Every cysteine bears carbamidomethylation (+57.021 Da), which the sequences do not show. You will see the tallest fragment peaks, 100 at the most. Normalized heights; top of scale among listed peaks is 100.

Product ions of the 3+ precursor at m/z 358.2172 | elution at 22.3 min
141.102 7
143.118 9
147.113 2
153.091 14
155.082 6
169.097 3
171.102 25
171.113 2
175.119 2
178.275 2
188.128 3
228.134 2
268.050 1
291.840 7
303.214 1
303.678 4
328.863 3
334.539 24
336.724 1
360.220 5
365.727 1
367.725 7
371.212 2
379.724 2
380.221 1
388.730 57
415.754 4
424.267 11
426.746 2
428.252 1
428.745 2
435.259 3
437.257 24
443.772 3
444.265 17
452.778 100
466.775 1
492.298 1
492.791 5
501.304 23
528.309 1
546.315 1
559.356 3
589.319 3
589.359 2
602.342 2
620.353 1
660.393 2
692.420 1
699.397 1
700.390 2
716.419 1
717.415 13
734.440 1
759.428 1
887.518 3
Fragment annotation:
141.102	a2
143.118	GL-CO internal
147.113	y1
155.082	PG internal
169.097	b2
171.113	GL internal
228.134	GLG internal
303.214	y2
334.539	y9+++
367.725	y6++
415.754	y7-NH3++
424.267	y7++
444.265	y8-NH3++
452.778	y8++
492.791	y9-NH3++
501.304	y9++
589.359	y4-NH3
660.393	y5-NH3
717.415	y6-NH3
734.440	y6
887.518	y8-NH3
Sequences that fit:
1) APGLGAFRRK (very high, 99%)
Modifications: none
Formula: C48H81N17O11
Calculated monoisotopic mass: 1071.6301 Da
Precursor error: -0.3 ppm
Bond coverage: 6 of 9
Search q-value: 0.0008
Protein's organism: Homo sapiens

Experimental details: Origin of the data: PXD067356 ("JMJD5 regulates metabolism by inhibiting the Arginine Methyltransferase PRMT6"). Organisms in this study: Homo sapiens and Mus musculus. Conditions of this sample: genotype: JMJD5 wild type. Protein cleavage by trypsin. MS2 spectra: HCD, acquired on Orbitrap Fusion Lumos.